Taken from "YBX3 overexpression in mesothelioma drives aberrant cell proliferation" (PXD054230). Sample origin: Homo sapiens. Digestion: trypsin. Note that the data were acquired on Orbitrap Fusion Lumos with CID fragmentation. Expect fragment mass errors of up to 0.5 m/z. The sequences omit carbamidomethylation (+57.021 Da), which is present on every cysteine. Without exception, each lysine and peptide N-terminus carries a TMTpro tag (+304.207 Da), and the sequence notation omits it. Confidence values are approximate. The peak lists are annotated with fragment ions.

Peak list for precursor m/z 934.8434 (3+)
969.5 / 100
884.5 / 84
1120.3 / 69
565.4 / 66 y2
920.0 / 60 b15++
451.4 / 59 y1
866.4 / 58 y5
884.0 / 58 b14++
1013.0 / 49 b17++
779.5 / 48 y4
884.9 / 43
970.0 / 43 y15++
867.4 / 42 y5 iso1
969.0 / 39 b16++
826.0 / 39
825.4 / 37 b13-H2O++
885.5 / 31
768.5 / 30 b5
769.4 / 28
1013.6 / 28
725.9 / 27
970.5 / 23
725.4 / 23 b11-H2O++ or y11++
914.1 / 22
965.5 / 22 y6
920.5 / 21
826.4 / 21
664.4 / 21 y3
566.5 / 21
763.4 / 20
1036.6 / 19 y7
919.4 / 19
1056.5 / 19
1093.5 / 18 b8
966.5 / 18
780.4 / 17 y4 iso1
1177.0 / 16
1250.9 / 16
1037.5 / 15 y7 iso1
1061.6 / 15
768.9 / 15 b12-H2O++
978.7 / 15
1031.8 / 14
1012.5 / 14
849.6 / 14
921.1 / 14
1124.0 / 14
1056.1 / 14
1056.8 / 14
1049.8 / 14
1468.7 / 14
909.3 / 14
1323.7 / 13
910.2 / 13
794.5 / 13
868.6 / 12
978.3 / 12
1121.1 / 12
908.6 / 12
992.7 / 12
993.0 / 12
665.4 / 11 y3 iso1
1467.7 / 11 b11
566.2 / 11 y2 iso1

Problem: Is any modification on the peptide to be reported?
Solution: No, nothing to report.

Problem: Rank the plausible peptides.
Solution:
1. GGSVYPDICTISLVAVSDVNK - firm

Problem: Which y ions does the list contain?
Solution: y1, y2, y3, y4, y5, y6, y7 and y15.

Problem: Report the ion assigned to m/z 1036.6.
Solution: m/z 1036.6 is due to y7, that is, the last 7 residues (AVSDVNK), charge 1+.

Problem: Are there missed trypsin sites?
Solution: No missed sites.

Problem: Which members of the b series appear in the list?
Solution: b5, b8, b11, b14, b15, b16 and b17.